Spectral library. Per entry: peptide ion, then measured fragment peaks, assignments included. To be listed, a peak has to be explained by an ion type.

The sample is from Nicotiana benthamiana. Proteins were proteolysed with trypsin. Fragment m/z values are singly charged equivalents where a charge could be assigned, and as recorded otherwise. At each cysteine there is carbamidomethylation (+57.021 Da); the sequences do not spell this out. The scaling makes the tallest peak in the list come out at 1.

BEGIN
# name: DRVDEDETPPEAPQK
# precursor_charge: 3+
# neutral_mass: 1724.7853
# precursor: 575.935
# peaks
101.071;0.019 = imm(Q)
102.055;0.075 = imm(E)
129.102;0.125 = y1-H2O
130.086;0.048 = y1-NH3
147.113;0.098 = y1
171.113;0.022 = int TP-CO
195.113;0.013 = int PP
199.108;0.014 = int TP
226.118;0.034 = int PQ
227.102;0.017 = int PE
245.077;0.030 = int DE
272.135;0.015 = b2
298.139;0.018 = int PEA
324.155;0.014 = int PPE
371.203;0.014 = b3
372.224;0.127 = y3
395.192;0.056 = int PPEA
443.261;0.072 = y4
486.231;0.062 = b4
572.305;0.023 = y5
615.273;0.083 = b5
620.304;0.032 = int PPEAPQ
669.357;0.420 = y6
730.300;0.229 = b6
748.398;0.014 = y7-H2O
766.409;1.000 = y7
831.348;0.037 = a7
859.343;0.331 = b7
867.457;0.026 = y8
932.396;0.066 = a8
942.380;0.140 = b8-H2O
960.390;0.224 = b8
END
Probability: 99%

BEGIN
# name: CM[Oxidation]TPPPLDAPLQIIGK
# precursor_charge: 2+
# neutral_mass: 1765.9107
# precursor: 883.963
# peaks
101.071;0.020 = imm(Q)
129.102;0.059 = y1-H2O
133.043;0.037 = a1
147.113;0.046 = y1
171.113;0.037 = int IG
181.097;0.034 = int TP-H2O
183.149;0.021 = int PL-CO
186.124;0.021 = y2-H2O
195.113;0.025 = int PP
199.107;0.021 = int TP
204.134;0.141 = y2
211.144;0.028 = int PL
244.075;0.027 = b2-CH4SO
308.073;0.406 = b2
317.218;0.056 = y3
339.202;0.046 = int PLQ
345.123;0.184 = b3-CH4SO
381.125;0.019 = a3
391.110;0.055 = b3-H2O
405.250;0.025 = int PPPL
409.121;0.315 = b3
430.303;0.040 = y4
520.277;0.073 = int PPPLD
768.498;0.127 = y7
839.536;0.142 = y8
954.564;0.065 = y9
999.425;0.043 = b9
1164.699;0.219 = y11
1261.752;0.588 = y12
1358.805;1.000 = y13
1441.842;0.047 = y14-H2O
1459.853;0.056 = y14
END
Probability: 99%

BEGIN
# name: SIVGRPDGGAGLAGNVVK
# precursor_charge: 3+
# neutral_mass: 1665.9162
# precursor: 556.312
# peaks
129.102;0.090 = y1-H2O
130.086;0.046 = y1-NH3
147.113;0.103 = y1
173.128;1.000 = y3^2
201.123;0.288 = b2
246.181;0.081 = y2
271.140;0.021 = int GNV
313.198;0.023 = int VGR
342.177;0.020 = int AGNV
516.314;0.079 = y5
587.351;0.192 = y6
757.457;0.041 = y8
910.473;0.027 = b10
942.536;0.023 = y11
967.496;0.093 = b11
1154.616;0.022 = y13
1367.738;0.090 = y15
1466.808;0.329 = y16
END
Probability: 99%